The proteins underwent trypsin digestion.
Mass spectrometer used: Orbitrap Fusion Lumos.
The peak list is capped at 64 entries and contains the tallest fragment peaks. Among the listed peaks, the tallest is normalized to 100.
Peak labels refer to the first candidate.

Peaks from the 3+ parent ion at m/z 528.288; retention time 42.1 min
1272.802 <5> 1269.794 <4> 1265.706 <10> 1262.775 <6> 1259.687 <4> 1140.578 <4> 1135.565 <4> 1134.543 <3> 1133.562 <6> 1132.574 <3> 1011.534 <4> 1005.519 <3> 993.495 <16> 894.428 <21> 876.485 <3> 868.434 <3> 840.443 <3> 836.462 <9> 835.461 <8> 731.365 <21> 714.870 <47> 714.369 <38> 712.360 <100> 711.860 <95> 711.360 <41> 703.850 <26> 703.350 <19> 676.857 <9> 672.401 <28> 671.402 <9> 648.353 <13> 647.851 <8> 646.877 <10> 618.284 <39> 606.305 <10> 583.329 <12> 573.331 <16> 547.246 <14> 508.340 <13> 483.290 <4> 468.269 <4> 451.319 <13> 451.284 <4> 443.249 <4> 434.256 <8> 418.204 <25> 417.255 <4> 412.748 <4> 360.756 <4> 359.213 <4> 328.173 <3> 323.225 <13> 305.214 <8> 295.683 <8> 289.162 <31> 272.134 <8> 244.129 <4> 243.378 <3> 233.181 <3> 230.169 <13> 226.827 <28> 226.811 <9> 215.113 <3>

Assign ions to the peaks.
215.113 [y2-17]; 272.134 [y3-17]; 289.162 [y3]; 295.683 [b2(2+)]; 305.214 [cleaved tag]; 418.204 [y4]; 434.256 [b1]; 483.290 [b5(2+)]; 547.246 [y5]; 573.331 [b2-17]; 583.329 [b7(2+)]; 618.284 [y6]; 647.851 [b8(2+)]; 672.401 [b3-17]; 731.365 [y7]; 835.461 [b4-17]; 894.428 [y8]; 993.495 [y9]; 1132.574 [y10-17]

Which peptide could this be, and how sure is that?
(+304.21)-ERVYLAEEGGR, 99%

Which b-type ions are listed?
b1, b2, b5, b7 and b8.

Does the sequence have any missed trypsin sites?
n = 1; after R2.